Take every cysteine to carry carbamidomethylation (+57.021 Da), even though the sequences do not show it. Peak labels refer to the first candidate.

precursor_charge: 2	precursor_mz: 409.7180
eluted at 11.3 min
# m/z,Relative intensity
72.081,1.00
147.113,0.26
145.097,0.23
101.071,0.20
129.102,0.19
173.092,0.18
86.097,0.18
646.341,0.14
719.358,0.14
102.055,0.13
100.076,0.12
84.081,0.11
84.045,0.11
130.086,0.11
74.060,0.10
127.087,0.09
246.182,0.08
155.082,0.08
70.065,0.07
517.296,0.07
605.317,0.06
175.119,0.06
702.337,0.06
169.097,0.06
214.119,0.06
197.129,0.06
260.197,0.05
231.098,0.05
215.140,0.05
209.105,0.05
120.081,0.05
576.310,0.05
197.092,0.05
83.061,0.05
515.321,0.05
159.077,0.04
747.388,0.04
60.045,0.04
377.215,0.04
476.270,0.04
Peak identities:
mz,ion
72.081,imm(V)
147.113,y1
129.102,y1-H2O
719.358,y6
102.055,imm(E)
84.081,imm(K-NH3)
84.045,imm(E-H2O)
130.086,y1-NH3
74.060,imm(T)
246.182,y2
605.317,y5
702.337,y6-NH3
214.119,b2
231.098,internal ET
197.092,b2-NH3
476.270,y4
Putative IDs:
1. VNETEVK 99%
Formula: C34H59N9O14 | Precursor error: +4.0 ppm | Intensity explained: 56% | Backbone bonds with an ion: 5 of 6 | Source protein: Microtubule-associated protein 2 (Map2, P20357) | Residues: 1111-1117 | Taxon: Mus musculus | Observed mass: 817.421 Da | Order not shown by the fragments: T4-E5

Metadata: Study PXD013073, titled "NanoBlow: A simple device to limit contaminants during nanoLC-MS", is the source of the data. Biological source: Mus musculus. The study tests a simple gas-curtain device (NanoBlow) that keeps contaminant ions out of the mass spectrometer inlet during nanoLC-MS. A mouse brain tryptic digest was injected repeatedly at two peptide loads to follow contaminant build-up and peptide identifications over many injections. Recorded for this sample: material: brain tryptic digest; dose: 500 ng peptide injected. Enzymatic digestion was performed using trypsin. The instrument was Q Exactive, and the fragmentation method was HCD.